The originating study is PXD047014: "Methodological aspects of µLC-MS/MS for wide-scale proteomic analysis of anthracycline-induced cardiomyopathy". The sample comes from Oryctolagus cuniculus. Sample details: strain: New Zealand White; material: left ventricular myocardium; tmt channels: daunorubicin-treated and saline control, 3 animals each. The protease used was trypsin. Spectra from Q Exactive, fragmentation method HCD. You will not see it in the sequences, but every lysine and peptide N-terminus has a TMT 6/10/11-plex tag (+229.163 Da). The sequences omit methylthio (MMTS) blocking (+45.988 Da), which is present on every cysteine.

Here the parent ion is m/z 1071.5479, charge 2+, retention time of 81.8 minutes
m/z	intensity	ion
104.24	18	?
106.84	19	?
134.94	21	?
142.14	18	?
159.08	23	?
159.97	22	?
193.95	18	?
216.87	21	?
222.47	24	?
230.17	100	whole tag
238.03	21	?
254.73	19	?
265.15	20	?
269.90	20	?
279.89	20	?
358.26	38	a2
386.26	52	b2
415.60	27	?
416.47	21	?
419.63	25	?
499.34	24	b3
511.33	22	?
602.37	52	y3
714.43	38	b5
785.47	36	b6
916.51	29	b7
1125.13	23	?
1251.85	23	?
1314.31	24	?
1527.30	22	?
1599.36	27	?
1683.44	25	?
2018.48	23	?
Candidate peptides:
- GVISQAMVMCASSPEK: 0.90
PTMs: only the fixed ones
Elemental formula: C84[13C]8H158N20[15N]2O27S4
Backbone bonds with an ion: 6 of 15
Neutral mass: 2141.081 Da